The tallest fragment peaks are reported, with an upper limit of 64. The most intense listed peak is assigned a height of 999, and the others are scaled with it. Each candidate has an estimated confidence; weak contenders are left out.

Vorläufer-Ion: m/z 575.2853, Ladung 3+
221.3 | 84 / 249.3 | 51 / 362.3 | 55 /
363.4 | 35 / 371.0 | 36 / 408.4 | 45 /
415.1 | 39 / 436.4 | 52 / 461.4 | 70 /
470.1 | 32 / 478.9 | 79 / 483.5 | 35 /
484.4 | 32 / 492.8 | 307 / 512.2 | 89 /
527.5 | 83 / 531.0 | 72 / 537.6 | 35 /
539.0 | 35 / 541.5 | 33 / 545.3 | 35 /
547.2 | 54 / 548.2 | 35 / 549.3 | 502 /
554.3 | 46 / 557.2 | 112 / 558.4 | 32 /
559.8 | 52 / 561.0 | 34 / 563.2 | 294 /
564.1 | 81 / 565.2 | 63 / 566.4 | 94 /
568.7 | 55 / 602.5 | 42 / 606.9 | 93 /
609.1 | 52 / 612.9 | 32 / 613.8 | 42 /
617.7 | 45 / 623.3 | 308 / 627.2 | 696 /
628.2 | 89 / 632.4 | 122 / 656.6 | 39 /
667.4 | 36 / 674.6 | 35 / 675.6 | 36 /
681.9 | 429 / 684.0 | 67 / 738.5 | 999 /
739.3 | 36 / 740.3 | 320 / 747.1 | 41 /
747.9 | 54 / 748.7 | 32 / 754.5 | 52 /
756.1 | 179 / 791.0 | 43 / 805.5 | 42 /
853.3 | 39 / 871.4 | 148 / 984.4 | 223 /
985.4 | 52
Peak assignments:
- 627.2: y5
- 549.3: b10++
- 740.3: y6
- 492.8: b9++
- 984.4: b9
- 756.1: y13++
- 871.4: b8
- 606.9: b11++
- 512.2: y4
- 628.2: y5 13C
- 609.1: y5-H2O
- 985.4: b9 13C
- 853.3: y7
- 612.9: y10++
Ranked matches:
  LVSLSEQNLIDC[+45.9877]STR 99%
PTMs: methylthio (MMTS) blocking on C12 | Chemical formula: C70H122N20O26S2 | Error: +3.5 ppm | Bonds covered: 6 of 14 | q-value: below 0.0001 | Source protein: Cathepsin L (BEMITA_LOCUS4250, A0A9P0A2I1) | Residues: 166-180 | Taxon: Bemisia tabaci | Observed mass: 1722.834 Da | Order not fixed by the main ion series: L1-V2, S3-S5, E6-N8, C12-R15

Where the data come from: Sample: Bemisia tabaci. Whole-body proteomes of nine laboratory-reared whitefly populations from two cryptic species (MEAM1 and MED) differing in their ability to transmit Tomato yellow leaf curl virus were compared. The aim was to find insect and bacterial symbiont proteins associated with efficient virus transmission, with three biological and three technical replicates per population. Sample details: material: whole adult insects; medium: cotton seedlings. Digested with trypsin. For these measurements the instrument was LTQ Orbitrap Velos. MS2 resolution: low (0.5 m/z tolerance).